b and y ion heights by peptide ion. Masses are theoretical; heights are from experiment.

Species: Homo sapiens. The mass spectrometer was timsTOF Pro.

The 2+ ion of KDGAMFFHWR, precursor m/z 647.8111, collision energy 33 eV
498.257 | 78% = y3
503.228 | 68% = b5
645.326 | 100% = y4
792.394 | 52% = y5
797.365 | 53% = b7
923.435 | 43% = y6
934.424 | 23% = b8
994.472 | 63% = y7
1051.493 | 86% = y8
1166.520 | 95% = y9

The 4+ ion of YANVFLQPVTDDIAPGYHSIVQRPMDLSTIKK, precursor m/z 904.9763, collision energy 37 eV
349.151 | 71% = b3
448.219 | 36% = b4
595.287 | 100% = b5
689.456 | 20% = y6
708.372 | 47% = b6
708.406 | 59% = y12++
808.464 | 58% = y14++
836.430 | 29% = b7
876.993 | 56% = y15++
935.523 | 10% = y8
1001.489 | 39% = b18++
1035.562 | 50% = y18++
1071.080 | 33% = y19++
1127.622 | 43% = y20++
1133.599 | 28% = b10
1185.136 | 56% = y21++
1242.649 | 45% = y22++
1293.173 | 13% = y23++
1391.234 | 32% = y25++

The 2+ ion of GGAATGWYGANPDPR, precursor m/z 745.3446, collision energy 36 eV
257.124 | 64% = b4
272.172 | 72% = y2
358.172 | 16% = b5
387.199 | 32% = y3
415.194 | 15% = b6
484.251 | 48% = y4
598.294 | 21% = y5
601.273 | 41% = b7
669.331 | 40% = y6
726.353 | 68% = y7
764.336 | 31% = b8
821.358 | 68% = b9
889.416 | 100% = y8
892.395 | 33% = b10
1006.438 | 23% = b11
1075.496 | 5% = y9
1132.517 | 5% = y10
1233.565 | 33% = y11

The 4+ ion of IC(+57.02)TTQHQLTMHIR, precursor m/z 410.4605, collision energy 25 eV
274.122 | 38% = b2
288.203 | 18% = y2
425.262 | 100% = y3
518.279 | 69% = y8++
556.302 | 6% = y4
657.350 | 38% = y5
676.316 | 29% = b11++
770.434 | 29% = y6
898.493 | 14% = y7

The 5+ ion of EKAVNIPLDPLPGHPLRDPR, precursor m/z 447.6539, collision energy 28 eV
272.172 | 82% = y2
328.192 | 85% = b6++
329.182 | 70% = b3
377.222 | 54% = y6++
387.199 | 86% = y3
428.250 | 84% = b4
474.262 | 46% = y8++
522.789 | 67% = y9++
539.301 | 61% = b10++
542.293 | 56% = b5
627.857 | 100% = y11++
655.377 | 7% = b6
656.384 | 60% = y5
753.437 | 43% = y6

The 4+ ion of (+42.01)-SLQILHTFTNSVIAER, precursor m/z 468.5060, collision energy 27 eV
371.193 | 100% = b3
445.241 | 61% = y8++
587.351 | 47% = y5
692.367 | 72% = b12++
694.370 | 55% = y12++
788.426 | 65% = y7

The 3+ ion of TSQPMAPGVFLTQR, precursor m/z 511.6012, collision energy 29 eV
317.146 | 34% = b3
404.225 | 22% = y3
414.198 | 17% = b4
517.309 | 38% = y4
545.239 | 13% = b5
616.276 | 20% = b6
664.378 | 100% = y5
763.446 | 28% = y6
770.350 | 14% = b8
820.468 | 10% = y7
917.520 | 19% = y8
988.557 | 16% = y9

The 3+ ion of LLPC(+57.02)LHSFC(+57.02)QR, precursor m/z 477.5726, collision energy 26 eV
227.175 | 25% = b2
303.178 | 35% = y2
417.687 | 43% = y6++
463.208 | 32% = y3
474.229 | 92% = y7++
554.245 | 29% = y8++
602.771 | 100% = y9++
610.277 | 99% = y4
659.313 | 38% = y10++
697.309 | 74% = y5
834.368 | 36% = y6
947.452 | 37% = y7
1107.482 | 21% = y8

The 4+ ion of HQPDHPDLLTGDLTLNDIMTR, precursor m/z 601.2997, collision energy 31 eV
276.167 | 23% = y2
407.207 | 54% = y3
414.175 | 100% = b7++
470.717 | 75% = b8++
478.204 | 10% = b4
520.291 | 58% = y4
527.259 | 30% = b9++
606.294 | 80% = b11++
615.263 | 40% = b5
635.318 | 24% = y5
663.807 | 28% = b12++
712.316 | 52% = b6
720.349 | 74% = b13++
749.361 | 66% = y6
827.343 | 16% = b7
827.415 | 38% = b15++
862.445 | 26% = y7
884.437 | 21% = b16++
940.427 | 15% = b8
963.493 | 69% = y8
1053.511 | 45% = b9
1326.607 | 20% = b12

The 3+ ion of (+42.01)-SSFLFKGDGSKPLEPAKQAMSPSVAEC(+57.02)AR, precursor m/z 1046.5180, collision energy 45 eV
376.703 | 86% = b6++
752.398 | 100% = b6
753.364 | 73% = y14++
768.391 | 61% = b14++
866.411 | 88% = y16++
922.953 | 50% = y17++
1107.554 | 40% = y21++

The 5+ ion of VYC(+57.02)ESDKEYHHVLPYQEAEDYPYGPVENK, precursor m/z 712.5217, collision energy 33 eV
263.139 | 41% = b2
390.198 | 64% = y3
423.170 | 30% = b3
452.232 | 84% = y8++
489.267 | 46% = y4
552.212 | 49% = b4
586.320 | 100% = y5
643.341 | 83% = y6
656.269 | 69% = b10++
724.799 | 61% = b11++
774.333 | 56% = b12++
806.404 | 36% = y7
830.875 | 100% = b13++
879.401 | 57% = b14++
903.457 | 71% = y8
960.933 | 51% = b15++
1011.409 | 38% = b8
1024.962 | 18% = b16++
1089.484 | 32% = b17++
1247.037 | 41% = b20++
1311.531 | 39% = b10
1660.742 | 12% = b13